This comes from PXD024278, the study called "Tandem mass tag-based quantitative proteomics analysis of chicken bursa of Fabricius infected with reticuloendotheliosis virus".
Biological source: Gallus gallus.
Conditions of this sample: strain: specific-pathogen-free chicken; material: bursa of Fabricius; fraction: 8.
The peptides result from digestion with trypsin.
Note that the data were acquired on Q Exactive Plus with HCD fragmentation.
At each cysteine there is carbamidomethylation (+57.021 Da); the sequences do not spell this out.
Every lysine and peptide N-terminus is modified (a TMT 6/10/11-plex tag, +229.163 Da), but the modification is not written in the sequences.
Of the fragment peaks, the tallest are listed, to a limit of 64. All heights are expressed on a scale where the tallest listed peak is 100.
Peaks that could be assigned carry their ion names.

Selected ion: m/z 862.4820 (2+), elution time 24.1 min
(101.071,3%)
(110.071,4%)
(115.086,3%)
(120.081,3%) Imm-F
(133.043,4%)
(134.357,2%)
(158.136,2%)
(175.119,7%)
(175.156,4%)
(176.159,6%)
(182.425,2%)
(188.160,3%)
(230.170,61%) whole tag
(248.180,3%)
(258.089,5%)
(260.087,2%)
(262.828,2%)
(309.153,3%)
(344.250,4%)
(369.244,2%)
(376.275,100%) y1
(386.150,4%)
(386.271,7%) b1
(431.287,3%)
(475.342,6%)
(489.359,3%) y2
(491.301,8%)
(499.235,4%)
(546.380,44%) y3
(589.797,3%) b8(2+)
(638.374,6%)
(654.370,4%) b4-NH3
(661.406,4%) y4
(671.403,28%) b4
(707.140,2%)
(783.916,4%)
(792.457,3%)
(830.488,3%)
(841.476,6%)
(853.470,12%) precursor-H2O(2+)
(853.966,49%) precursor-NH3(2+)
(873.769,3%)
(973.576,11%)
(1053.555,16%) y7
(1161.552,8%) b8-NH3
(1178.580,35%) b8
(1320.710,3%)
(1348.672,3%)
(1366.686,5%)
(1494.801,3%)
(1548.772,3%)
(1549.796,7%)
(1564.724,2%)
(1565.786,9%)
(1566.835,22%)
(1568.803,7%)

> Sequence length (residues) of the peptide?
A total of 11 residues.

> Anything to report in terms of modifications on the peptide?
None.

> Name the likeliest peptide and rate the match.
RIGDNFMDGLK (secure, 99%)